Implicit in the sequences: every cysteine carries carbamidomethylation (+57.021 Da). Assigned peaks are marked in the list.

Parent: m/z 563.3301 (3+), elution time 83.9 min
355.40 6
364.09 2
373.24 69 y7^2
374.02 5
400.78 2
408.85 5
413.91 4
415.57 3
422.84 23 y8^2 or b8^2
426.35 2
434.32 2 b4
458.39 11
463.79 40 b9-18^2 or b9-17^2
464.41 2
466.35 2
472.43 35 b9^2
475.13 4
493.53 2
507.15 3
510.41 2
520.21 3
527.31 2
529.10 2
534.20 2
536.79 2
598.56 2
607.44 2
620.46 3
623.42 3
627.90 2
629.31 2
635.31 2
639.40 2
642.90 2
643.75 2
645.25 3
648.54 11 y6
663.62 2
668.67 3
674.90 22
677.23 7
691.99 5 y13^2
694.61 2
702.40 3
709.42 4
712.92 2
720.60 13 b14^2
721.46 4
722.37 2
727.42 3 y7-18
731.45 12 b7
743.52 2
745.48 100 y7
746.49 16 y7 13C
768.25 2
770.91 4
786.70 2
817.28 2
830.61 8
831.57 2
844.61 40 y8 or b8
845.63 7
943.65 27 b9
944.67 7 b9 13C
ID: FGTKILAIVPGRVSTE
Match probability: 0.99
Alternative assignments: none
Mods: none
Elemental formula: C77H130N20O22
Error: +1.0 ppm
Explained intensity: 70%
Bond coverage: 6 of 15
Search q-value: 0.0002
Species: Schizosaccharomyces pombe
Precursor neutral mass: 1686.968 Da

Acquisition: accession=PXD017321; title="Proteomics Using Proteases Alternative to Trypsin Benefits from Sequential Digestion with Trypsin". Sample species: Schizosaccharomyces pombe OY26. The study compares proteases alternative to trypsin (elastase, AspN, GluC, chymotrypsin, proteinase K), alone or in sequential digestion with trypsin, for protein identification and sequence coverage in fission yeast whole cell lysates. The runs deposited here are replicate digests of one lysate with AspN or GluC. Experimental condition: strain: oy26; material: whole cell lysate; extract: in-gel digest with GluC. The sample was digested using Glu-C. The instrument in this experiment was LTQ Orbitrap Elite; ions were fragmented by CID. Fragments were measured at unit resolution, so match them within 0.5 m/z.